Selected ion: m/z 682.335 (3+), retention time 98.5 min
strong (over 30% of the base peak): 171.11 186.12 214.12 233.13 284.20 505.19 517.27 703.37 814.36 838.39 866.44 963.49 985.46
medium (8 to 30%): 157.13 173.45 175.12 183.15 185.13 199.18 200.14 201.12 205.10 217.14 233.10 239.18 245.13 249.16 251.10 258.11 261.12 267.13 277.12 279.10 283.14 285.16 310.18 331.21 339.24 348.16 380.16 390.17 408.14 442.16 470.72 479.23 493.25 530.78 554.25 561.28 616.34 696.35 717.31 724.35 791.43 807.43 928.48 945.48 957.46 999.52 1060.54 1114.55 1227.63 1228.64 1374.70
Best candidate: FYLHYNFPPYSVGEVGR
Confidence: very strong
Mods: none
Elemental formula: C99H133N23O25
Explained intensity: 38%
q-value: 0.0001
Protein: Polyribonucleotide nucleotidyltransferase (pnp, Q8RIA1)
Protein's organism: Fusobacterium nucleatum
Precursor neutral mass: 2043.983 Da
Order not shown by the fragments: F1-H4, G13-E14, V15-G16
Peak assignments: y1 at 175.12, a2 at 283.14, y3 at 331.21, PYS internal at 348.16, y5 at 517.27, y10^2 at 530.78, b4 at 561.28, y6 at 616.34, a5 at 696.35, y7 at 703.37, b5 at 724.35, b6 at 838.39, y8 at 866.44, y9-H2O at 945.48, a7 at 957.46, y9 at 963.49, b7 at 985.46, y10 at 1060.54

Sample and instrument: The sample was obtained from Fusobacterium nucleatum subsp. nucleatum ATCC 23726. Recorded for this sample: strain: ATCC 23726; material: cells; genome: NZ_CP028109.1. The proteins had been digested by trypsin. Fragmentation: HCD; instrument: Orbitrap Fusion.